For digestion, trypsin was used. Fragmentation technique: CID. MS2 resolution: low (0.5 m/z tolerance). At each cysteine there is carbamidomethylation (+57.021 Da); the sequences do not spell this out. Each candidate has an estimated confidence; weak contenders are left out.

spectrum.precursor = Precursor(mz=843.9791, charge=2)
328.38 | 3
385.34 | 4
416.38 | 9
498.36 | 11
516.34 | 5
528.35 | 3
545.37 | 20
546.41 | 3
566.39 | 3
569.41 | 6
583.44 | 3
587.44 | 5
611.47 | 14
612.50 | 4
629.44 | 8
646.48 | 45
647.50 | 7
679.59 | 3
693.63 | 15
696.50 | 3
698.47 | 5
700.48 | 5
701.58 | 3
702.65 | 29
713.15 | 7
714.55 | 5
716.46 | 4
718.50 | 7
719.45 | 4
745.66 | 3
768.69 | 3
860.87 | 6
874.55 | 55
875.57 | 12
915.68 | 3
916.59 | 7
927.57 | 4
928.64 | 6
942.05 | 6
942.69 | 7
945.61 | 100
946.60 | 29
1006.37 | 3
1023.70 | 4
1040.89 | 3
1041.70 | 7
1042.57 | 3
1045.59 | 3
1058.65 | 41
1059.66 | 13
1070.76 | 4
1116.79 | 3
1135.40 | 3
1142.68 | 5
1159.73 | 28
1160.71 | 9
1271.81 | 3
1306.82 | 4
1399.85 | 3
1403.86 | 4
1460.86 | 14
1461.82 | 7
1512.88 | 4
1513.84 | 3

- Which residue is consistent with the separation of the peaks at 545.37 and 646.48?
  The gap amounts to 101.11; the matching residue is threonine (T) at residue mass 101.05.

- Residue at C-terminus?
  R, that is, arginine.

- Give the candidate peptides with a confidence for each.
  ILGPFTLAEVTEQLR (0.99)

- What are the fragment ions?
  945.61 -> y8; 874.55 -> y7; 646.48 -> y5; 1058.65 -> y9; 946.60 -> y8 13C; 702.65 -> y12++; 1159.73 -> y10; 545.37 -> y4; 693.63 -> y12-H2O++; 1460.86 -> y13; 611.47 -> b6-H2O; 1059.66 -> y9 13C; 875.57 -> y7 13C; 416.38 -> y3; 1160.71 -> y10 13C; 629.44 -> b6; 647.50 -> y5 13C; 1041.70 -> b10; 942.69 -> b9; 1461.82 -> y13 13C; 928.64 -> y8-NH3; 714.55 -> a7; 612.50 -> b6-H2O 13C; 1023.70 -> b10-H2O; 1403.86 -> y12; 927.57 -> y8-H2O; 1306.82 -> y11; 1512.88 -> b14; 546.41 -> y4 13C; 1513.84 -> b14 13C; 1042.57 -> b10 13C; 1271.81 -> b12; 1399.85 -> b13